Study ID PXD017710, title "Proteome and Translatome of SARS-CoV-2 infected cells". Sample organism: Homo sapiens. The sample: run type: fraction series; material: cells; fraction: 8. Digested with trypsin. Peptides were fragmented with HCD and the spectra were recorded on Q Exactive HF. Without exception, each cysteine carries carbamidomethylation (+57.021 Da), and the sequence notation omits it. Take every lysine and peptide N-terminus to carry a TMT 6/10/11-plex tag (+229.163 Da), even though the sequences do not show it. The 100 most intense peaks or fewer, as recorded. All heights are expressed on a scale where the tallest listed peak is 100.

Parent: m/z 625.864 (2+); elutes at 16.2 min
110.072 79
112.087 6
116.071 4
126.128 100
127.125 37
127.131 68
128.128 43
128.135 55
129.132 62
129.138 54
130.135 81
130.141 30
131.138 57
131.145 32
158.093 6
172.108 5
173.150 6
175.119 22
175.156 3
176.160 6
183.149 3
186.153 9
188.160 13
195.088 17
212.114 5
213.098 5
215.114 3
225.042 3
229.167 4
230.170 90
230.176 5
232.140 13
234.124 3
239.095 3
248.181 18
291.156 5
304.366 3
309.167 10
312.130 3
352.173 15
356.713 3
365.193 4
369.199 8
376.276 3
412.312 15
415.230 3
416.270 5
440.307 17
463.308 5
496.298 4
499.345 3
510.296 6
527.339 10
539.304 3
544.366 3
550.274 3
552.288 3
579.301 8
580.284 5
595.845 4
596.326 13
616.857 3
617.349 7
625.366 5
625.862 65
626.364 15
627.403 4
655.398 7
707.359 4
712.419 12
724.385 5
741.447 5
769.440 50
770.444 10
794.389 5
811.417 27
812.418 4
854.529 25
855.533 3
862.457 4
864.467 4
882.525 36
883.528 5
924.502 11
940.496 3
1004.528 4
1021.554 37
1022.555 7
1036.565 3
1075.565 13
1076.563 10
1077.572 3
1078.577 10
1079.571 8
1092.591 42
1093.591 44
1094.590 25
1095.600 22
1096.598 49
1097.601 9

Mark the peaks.
110.072 Imm-H; 112.087 Imm-R-NH3; 126.128 reporter; 127.125 reporter; 127.131 reporter; 128.128 reporter; 128.135 reporter; 129.132 reporter; 129.138 reporter; 130.135 reporter; 130.141 reporter; 131.138 reporter; 131.145 reporter; 158.093 y1-NH3; 175.119 y1; 195.088 internal HG; 215.114 y2-NH3; 230.170 intact tag; 232.140 y2; 352.173 y3-NH3; 365.193 internal GGIH; 369.199 y3; 412.312 a2; 440.307 b2; 499.345 a3; 510.296 b8++; 527.339 b3; 539.304 y5; 579.301 y6-NH3; 596.326 y6; 616.857 prec-H2O++; 617.349 prec-NH3++; 625.862 prec++; 626.364 prec++ 13C; 627.403 a4; 655.398 b4; 707.359 y7-NH3; 712.419 b5; 724.385 y7; 741.447 a6; 769.440 b6; 770.444 b6 13C; 794.389 y8-NH3; 811.417 y8; 812.418 y8 13C; 854.529 a7; 855.533 a7 13C; 882.525 b7; 883.528 b7 13C; 924.502 y9

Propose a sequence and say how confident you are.
PISQGGIHGR, probability 99%

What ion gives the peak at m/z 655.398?
The peak at m/z 655.398 is assigned to b4, which represents the first 4 residues (PISQ), charge 1+.